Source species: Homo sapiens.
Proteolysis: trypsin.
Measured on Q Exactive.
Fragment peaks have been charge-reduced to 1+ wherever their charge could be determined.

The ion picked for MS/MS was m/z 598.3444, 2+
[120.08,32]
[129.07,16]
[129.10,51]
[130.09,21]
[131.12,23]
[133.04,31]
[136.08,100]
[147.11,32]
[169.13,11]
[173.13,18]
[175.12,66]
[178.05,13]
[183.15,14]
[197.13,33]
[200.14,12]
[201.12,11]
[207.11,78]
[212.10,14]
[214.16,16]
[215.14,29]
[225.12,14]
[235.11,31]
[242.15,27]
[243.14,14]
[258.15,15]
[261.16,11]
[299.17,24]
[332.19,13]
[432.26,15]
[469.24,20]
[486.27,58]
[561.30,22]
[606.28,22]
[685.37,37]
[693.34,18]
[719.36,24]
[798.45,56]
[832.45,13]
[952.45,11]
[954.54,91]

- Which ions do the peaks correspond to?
  175.12 y1 | 214.16 a2 | 225.12 b2-NH3 | 242.15 b2 | 299.17 b3 | 469.24 y4-NH3 | 486.27 y4 | 685.37 y6 | 798.45 y7 | 954.54 y9

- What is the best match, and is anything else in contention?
  IQGVIAQPVDR
Confidence: 0.99
Other possibilities: n/a

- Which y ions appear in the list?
  y1, y4, y6, y7 and y9.